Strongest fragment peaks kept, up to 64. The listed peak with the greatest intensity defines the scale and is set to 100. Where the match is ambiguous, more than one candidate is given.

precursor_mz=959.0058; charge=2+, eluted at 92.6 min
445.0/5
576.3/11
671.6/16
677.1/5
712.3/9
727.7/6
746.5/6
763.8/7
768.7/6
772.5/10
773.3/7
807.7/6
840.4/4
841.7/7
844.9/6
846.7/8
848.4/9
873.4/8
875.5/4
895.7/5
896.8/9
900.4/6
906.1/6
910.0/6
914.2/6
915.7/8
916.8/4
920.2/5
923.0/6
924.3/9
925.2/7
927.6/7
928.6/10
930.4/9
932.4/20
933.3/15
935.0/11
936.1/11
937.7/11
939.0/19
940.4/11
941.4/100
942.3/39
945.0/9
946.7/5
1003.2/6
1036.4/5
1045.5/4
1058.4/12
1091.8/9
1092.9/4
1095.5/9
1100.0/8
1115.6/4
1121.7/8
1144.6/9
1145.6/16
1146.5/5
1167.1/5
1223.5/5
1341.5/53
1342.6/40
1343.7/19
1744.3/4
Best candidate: DLSFLPVSGQTGQGLLER 90%
Monoisotopic mass: 1916.0003 Da | Explained intensity: 25% | Bond coverage: 4 of 17 | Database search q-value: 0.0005
Fragment assignments: 1341.5 [y13+] | 1342.6 [y13+ iso1] | 671.6 [y13++] | 1145.6 [y11+ or b11+] | 1058.4 [y10+] | 576.3 [b5+] | 772.5 [y7+ or b7+] | 873.4 [y8+] | 844.9 [y16++] | 445.0 [b4-H2O+]

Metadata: Organism(s): Pieris rapae rapae. Sperm from ejaculatory duct separated by panning in PBS with protease inhibitor, pelleted; tryptic peptides on 50 cm PepMap C18, 240 min gradient, Orbitrap Fusion Lumos DDA positive mode, CID MS2; label-free quantification in Proteome Discoverer 2.4. Sample conditions: health: wild-caught adult male. Cleaved with trypsin. Instrument: Orbitrap Fusion Lumos (fragmentation by CID). Fragment masses are of low resolution, good to about 0.5 m/z.